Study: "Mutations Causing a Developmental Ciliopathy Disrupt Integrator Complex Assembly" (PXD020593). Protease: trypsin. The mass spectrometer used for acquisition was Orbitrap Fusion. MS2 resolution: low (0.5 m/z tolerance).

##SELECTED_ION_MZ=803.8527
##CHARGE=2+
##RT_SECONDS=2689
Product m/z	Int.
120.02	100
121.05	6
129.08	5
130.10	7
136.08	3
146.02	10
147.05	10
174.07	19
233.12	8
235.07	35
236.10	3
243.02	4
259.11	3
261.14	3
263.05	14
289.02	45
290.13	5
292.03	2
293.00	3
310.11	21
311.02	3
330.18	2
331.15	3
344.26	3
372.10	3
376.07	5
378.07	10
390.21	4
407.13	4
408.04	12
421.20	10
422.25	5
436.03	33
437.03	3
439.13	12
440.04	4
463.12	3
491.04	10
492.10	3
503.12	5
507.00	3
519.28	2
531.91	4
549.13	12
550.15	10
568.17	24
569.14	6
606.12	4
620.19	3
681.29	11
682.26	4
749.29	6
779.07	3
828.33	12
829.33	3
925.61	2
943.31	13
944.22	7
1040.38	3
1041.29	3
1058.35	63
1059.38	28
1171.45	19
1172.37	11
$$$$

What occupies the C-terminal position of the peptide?
Lysine, i.e. K.

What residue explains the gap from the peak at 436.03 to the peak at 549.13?
The observed gap, 113.10, agrees with the residue mass of leucine or isoleucine (L/I), 113.08.

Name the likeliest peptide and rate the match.
  [+42.0106]-MDFIDDFIEEYK, probability 0.99

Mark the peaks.
| m/z | ion |
|---|---|
| 147.05 | y1 |
| 310.11 | y2 |
| 439.13 | y3 |
| 568.17 | y4 |
| 681.29 | y5 |
| 828.33 | y6 |
| 943.31 | y7 |
| 1058.35 | y8 |
| 1171.45 | y9 |
| 174.07 | b1 |
| 289.02 | b2 |
| 436.03 | b3 |
| 549.13 | b4 |
| 779.07 | b6 |
| 129.08 | y1-H2O |
| 130.10 | y1-NH3 |
| 292.03 | y2-H2O |
| 293.00 | y2-NH3 |
| 421.20 | y3-H2O |
| 1040.38 | y8-H2O |
| 146.02 | a1 |
| 261.14 | a2 |
| 408.04 | a3 |
| 120.02 | immonium F |
| 136.08 | immonium Y |
| 437.03 | b3 iso1 |
| 440.04 | y3 iso1 |
| 569.14 | y4 iso1 |
| 682.26 | y5 iso1 |
| 829.33 | y6 iso1 |
| 944.22 | y7 iso1 |
| 1059.38 | y8 iso1 |
| 1172.37 | y9 iso1 |